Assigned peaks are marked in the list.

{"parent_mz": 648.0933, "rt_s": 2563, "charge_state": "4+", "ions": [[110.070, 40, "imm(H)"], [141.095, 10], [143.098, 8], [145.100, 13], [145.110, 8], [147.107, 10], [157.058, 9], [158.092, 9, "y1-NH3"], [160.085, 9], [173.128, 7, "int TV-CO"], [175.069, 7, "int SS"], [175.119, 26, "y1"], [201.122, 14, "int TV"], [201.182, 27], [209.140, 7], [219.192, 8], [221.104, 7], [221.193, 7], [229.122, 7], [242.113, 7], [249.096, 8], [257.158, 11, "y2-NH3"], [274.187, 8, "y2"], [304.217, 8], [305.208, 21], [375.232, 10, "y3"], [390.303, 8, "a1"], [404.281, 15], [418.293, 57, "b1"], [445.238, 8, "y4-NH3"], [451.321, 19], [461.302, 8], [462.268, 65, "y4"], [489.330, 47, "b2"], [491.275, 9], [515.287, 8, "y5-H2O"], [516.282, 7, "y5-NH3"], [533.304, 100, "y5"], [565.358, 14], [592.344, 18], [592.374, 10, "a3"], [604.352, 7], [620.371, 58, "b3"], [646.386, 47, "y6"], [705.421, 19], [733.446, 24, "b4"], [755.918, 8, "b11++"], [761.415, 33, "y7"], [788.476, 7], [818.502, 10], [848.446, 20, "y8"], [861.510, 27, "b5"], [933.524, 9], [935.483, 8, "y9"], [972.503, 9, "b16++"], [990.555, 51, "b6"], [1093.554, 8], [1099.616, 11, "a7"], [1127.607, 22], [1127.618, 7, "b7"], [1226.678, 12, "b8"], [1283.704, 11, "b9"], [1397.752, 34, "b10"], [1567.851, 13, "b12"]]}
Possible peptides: {"(itraq8)-LAMLQEHVGNLGSSSDLASTVR": 0.99}
Modified residues: an iTRAQ 8-plex tag on the N-terminus; Calculated mass: 2588.3535 Da; Mass error: -3.6 ppm; Explained intensity: 71%; Backbone bonds with an ion: 21 of 21; Protein's organism: Mus musculus; Neutral mass: 2588.344 Da

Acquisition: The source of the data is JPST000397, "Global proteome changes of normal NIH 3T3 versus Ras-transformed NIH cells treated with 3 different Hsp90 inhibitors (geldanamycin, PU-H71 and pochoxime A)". Biological source: Mus musculus. The sample: material: cultured fibroblast cells; time: 24 h treatment; medium: DMEM with 10% fetal bovine serum; mixed in run: normal NIH-3T3 and Ras-transformed NIH-3T3 cells treated with vehicle (DMSO), geldanamycin, PU-H71 or pochoxime A. Cleavage enzyme: trypsin. Data were collected on TripleTOF 5600.